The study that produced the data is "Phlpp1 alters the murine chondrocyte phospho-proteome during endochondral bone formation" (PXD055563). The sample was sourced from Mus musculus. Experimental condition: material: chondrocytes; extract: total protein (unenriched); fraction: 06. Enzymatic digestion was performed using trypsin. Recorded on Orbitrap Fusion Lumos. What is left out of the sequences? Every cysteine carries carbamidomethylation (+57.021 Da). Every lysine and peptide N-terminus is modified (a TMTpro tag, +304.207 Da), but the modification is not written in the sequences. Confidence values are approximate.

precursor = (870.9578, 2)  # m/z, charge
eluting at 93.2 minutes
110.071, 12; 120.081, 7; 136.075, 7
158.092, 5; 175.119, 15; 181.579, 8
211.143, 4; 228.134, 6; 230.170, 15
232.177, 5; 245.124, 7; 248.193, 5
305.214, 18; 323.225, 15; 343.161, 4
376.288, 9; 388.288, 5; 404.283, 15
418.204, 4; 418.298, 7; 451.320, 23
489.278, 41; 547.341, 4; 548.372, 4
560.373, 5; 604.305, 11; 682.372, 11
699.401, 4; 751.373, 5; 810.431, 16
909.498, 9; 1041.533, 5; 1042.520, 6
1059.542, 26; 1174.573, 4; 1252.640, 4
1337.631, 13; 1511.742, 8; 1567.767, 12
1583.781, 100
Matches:
1. VYDQVVEDLNSR: 0.99
Error: -0.2 ppm
Bond coverage: 8 of 11
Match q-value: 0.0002
Precursor neutral mass: 1739.901 Da
Identified fragments:
175.119,y1
489.278,y4
604.305,y5
1059.542,y9
1174.573,y10
1337.631,y11
404.283,b1
682.372,b3
810.431,b4
909.498,b5
1252.640,b8
158.092,y1-NH3
245.124,y2-NH3
1041.533,y9-H2O
1042.520,y9-NH3
376.288,a1
228.134,QV internal
343.161,DQV internal
136.075,Imm-Y
305.214,whole tag